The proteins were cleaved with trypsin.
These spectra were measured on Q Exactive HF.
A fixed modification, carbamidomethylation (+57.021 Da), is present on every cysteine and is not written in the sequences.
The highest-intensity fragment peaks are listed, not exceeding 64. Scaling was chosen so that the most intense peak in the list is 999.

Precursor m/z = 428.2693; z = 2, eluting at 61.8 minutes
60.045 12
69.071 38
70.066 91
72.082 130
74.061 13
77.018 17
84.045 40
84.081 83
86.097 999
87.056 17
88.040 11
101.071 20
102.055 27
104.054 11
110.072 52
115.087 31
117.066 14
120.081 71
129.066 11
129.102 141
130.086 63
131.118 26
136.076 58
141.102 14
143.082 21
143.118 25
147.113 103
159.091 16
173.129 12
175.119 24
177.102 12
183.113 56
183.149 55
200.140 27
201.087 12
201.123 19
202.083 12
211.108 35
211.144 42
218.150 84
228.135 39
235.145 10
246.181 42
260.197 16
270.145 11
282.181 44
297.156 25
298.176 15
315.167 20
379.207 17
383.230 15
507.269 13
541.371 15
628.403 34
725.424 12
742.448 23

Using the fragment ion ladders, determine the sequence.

The precursor is at m/z 428.2693, its charge is 2+, and its neutral mass is 854.524 Da.

y ions read from the C-terminal end; the starting point is water plus a proton (19.018):
y1 147.113: +128.095 = K
y2 218.150: +71.037 = A
y ion 541.371: +323.221 = an unresolved gap
y ion 628.403: +87.032 = S
y ion 742.448: +114.045 = N
Mass difference, last y ion to MH+: 113.08 = L/I

b ions read from the N-terminal end; the starting point is a proton (1.007):
b2 228.135: +227.128 = a gap, perhaps A + R, or L/I + N, or Q + V
b3 315.167: +87.032 = S

Partial sequence: LNS(323.221 Da)AK. Any L could be I.

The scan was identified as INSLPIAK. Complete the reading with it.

323.221 Da is LPI, whose residues add up to 323.221.
Calculated mass 854.523 Da; observed 854.524 Da.

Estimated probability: 0.98
Fragment ions: {"immonium S": 60.045, "immonium P": 70.066, "immonium K-NH3": 84.081, "immonium L/I": 86.097, "immonium N": 87.056, "y1-H2O": 129.102, "y1-NH3": 130.086, "y1": 147.113, "internal LP-CO": 183.149, "a2": 200.140, "y2-NH3": 201.123, "internal NS": 202.083, "b2-NH3": 211.108, "internal LP": 211.144, "y2": 218.150, "b2": 228.135, "internal PIA": 282.181, "b3-H2O": 297.156, "internal SLP": 298.176, "b3": 315.167, "y5": 541.371, "y6": 628.403, "y7-NH3": 725.424, "y7": 742.448}